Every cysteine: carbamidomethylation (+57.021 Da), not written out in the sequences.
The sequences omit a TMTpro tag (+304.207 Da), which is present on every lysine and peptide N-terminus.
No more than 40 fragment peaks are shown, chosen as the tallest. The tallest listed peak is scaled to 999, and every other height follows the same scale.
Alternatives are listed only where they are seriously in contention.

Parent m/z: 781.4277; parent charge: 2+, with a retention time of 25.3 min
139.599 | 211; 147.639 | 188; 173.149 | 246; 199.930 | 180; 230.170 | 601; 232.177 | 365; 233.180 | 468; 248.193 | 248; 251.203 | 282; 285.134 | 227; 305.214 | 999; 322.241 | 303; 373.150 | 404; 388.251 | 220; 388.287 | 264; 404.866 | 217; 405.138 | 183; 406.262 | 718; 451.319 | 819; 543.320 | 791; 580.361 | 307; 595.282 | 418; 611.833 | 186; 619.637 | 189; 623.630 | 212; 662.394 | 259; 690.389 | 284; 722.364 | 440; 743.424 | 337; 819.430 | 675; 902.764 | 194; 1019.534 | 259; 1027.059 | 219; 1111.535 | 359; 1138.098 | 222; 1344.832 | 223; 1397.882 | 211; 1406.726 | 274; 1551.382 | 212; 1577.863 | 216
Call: THFEYEK
Estimated confidence: 99%
Mass error: -1.6 ppm | Cleavages seen: 6 of 6 | Protein: Tight junction protein ZO-1 (Tjp1, A0A0G2K2P5) | Organism: Rattus norvegicus | Precursor neutral mass: 1560.841 Da
Peaks accounted for:
  305.214 cleaved tag
  406.262 b1
  451.319 y1
  543.320 b2
  580.361 y2
  662.394 a3
  690.389 b3
  743.424 y3
  819.430 b4
  1019.534 y5
  1111.535 b6

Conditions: The sample originates from Rattus norvegicus. Sample details: material: whole brain. Digest: trypsin. The peptide ions were fragmented by HCD; the mass spectrometer was Orbitrap Fusion.